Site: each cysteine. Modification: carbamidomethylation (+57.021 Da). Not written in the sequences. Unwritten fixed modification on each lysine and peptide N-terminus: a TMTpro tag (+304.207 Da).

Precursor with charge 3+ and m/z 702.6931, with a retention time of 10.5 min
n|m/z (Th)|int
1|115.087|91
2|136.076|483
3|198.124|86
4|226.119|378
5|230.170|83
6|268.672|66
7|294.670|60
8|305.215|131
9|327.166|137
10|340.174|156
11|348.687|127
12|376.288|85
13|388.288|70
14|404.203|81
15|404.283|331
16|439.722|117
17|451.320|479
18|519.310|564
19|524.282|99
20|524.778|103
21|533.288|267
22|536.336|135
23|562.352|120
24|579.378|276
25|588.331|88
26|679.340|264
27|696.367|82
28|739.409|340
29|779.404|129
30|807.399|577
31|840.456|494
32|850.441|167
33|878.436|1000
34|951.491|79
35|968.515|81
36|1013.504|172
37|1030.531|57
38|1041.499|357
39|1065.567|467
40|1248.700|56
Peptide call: VDCQAYPQTCQK
Confidence: high
Chemical formula: C77[13C]14H146N20[15N]4O28S2
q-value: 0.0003
From protein: DnaJ homolog subfamily C member 10 (Dnajc10, Q9DC23)
Location: 726-737
Protein's organism: Mus musculus
Neutral mass: 2105.057 Da
Stretches of unproven order: none
Peak labels: 878.436 (b5), 807.399 (b4), 519.310 (b2), 840.456 (y4), 136.076 (imm. Y), 451.320 (y1), 1065.567 (y6), 226.119 (int. PQ), 1041.499 (b6), 739.409 (y3), 404.283 (b1), 579.378 (y2), 533.288 (y6++), 679.340 (b3), 1013.504 (a6), 850.441 (a5), 327.166 (int. PQT), 305.215 (whole tag), 779.404 (a4), 562.352 (y2-NH3), 524.778 (y6-NH3++), 524.282 (y6-H2O++), 198.124 (int. PQ-CO), 376.288 (a1), 968.515 (y5), 951.491 (y5-NH3)

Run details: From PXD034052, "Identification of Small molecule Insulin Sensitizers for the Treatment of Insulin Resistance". Taxon: Mus musculus. Sample details: multiplex: pooled TMTpro-16plex channels of mixed experimental conditions. Peptides were produced with trypsin as the protease. Measured on Orbitrap Eclipse (HCD).